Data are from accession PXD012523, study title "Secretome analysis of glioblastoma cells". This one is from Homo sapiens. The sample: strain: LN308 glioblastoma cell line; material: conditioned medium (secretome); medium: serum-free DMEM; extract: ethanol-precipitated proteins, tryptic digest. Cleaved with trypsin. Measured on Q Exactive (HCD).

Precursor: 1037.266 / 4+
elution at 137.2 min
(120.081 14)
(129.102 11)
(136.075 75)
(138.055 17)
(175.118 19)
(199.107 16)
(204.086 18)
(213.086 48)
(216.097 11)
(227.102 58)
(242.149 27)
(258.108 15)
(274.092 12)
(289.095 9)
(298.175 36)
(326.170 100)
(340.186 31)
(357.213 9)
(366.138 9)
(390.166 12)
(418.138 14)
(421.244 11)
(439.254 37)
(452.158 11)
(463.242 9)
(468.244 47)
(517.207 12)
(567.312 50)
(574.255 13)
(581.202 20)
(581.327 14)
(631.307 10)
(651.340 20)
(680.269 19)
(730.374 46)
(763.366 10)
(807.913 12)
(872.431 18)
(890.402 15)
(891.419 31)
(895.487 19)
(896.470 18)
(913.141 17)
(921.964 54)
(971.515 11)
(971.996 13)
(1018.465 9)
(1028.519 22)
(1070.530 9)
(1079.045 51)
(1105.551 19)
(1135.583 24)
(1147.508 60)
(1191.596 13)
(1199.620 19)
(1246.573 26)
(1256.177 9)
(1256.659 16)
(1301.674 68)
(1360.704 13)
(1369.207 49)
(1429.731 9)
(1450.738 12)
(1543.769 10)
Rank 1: (+26.02)-EGILQYC(+57.02)QEVYPELQITNVVEANQPVTIQNWC(+57.02)KR
Assignment confidence: 0.90
Alternative assignments: none
Modified residues: an acetaldehyde adduct on the N-terminus, carbamidomethylation on C7 and carbamidomethylation on C32
Intensity explained: 86%
Bond coverage: 25 of 33
Protein match: Amyloid-beta precursor protein (APP, P05067)
Observed mass: 4145.035 Da
Marked peaks: y1+ +R at 175.12, y3+ +C(+57.02)K at 463.24, y5+ +NW at 763.37, y6+ +Q at 891.42, y8+ +TI at 1105.55, y10+ +PV at 1301.67, y10++ at 651.34, y11+ +Q at 1429.73, y12+ +N at 1543.77, y13++ +A at 807.91, y14++ +E at 872.43, y15++ +V at 921.96, y17++ +NV at 1028.52, y18++ +T at 1079.05, y19++ +I at 1135.58, y20++ +Q at 1199.62, y23++ +PEL at 1369.21, y23+++ at 913.14, y24++ +Y at 1450.74, b2+ +(+26.02)-EG at 213.09, b3+ +I at 326.17, b4+ +L at 439.25, b5+ +Q at 567.31, b6+ +Y at 730.37, b7+ +C(+57.02) at 890.40, b8+ +Q at 1018.47, b9+ +E at 1147.51, b10+ +V at 1246.57, y4-H2O+ at 631.31, y18-NH3++ at 1070.53, y23-NH3++ at 1360.70, b4-H2O+ at 421.24, a3+ at 298.18, PE-CO internal at 199.11, TN internal at 216.10, PE internal at 227.10, LQ internal at 242.15, QE internal at 258.11, C(+57.02)Q internal at 289.10, PEL internal at 340.19, YPE internal at 390.17, C(+57.02)QE internal at 418.14, QYC(+57.02) internal at 452.16, PELQ internal at 468.24, C(+57.02)QEV internal at 517.21, YC(+57.02)QE internal at 581.20, PELQI internal at 581.33, Imm-Y at 136.08